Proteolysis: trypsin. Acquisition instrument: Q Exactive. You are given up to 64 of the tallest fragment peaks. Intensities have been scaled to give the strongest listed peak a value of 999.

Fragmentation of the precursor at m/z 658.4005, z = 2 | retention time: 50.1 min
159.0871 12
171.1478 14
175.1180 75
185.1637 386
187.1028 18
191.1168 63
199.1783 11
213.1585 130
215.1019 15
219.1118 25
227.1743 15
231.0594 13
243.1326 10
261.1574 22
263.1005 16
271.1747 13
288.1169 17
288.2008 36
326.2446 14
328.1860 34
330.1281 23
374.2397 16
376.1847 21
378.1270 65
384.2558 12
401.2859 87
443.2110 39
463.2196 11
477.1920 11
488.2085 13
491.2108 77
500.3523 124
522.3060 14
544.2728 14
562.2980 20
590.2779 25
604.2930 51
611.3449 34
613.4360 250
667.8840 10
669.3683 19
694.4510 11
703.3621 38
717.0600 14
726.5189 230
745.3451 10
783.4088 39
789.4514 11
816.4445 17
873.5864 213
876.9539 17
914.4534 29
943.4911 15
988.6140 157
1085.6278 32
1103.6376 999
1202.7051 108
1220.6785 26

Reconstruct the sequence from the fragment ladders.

The neutral mass is 1314.786 Da for the 2+ precursor at m/z 658.4005.

y ladder (C-terminus first), start = water + proton (19.018):
y1 175.1180: +156.1002 = R
y2 288.2008: +113.0828 = L/I
y3 401.2859: +113.0851 = L/I
y4 500.3523: +99.0664 = V
y5 613.4360: +113.0837 = L/I
y6 726.5189: +113.0829 = L/I
y7 873.5864: +147.0675 = F
y8 988.6140: +115.0276 = D
y9 1103.6376: +115.0236 = D
y10 1202.7051: +99.0675 = V
Beyond the last y ion, up to the whole peptide (MH+): 113.09 = L/I

b series read N-terminus first; origin at a proton (1.007):
b2 213.1585: +212.1512 = a gap (could be L/I + V, in either order)
b3 328.1860: +115.0275 = D
b4 443.2110: +115.0250 = D
b5 590.2779: +147.0669 = F
b6 703.3621: +113.0842 = L/I
b7 816.4445: +113.0824 = L/I

Record: peptide LVDDFLLVLLR, matched; mass 1314.791 Da, calculated. These steps cannot tell L from I.

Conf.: very strong, 99%
Ion assignments: 175.1180 = y1 | 185.1637 = a2 | 199.1783 = int LL-CO | 213.1585 = b2 | 215.1019 = int VD | 227.1743 = int LL | 231.0594 = int DD | 261.1574 = int FL | 263.1005 = int DF | 271.1747 = y2-NH3 | 288.2008 = y2 | 326.2446 = int LLV | 328.1860 = b3 | 330.1281 = int VDD | 374.2397 = int FLL | 376.1847 = int DFL | 378.1270 = int DDF | 384.2558 = y3-NH3 | 401.2859 = y3 | 443.2110 = b4 | 477.1920 = int VDDF | 491.2108 = int DDFL | 500.3523 = y4 | 590.2779 = b5 | 613.4360 = y5 | 703.3621 = b6 | 726.5189 = y6 | 816.4445 = b7 | 873.5864 = y7 | 988.6140 = y8 | 1085.6278 = y9-H2O | 1103.6376 = y9 | 1202.7051 = y10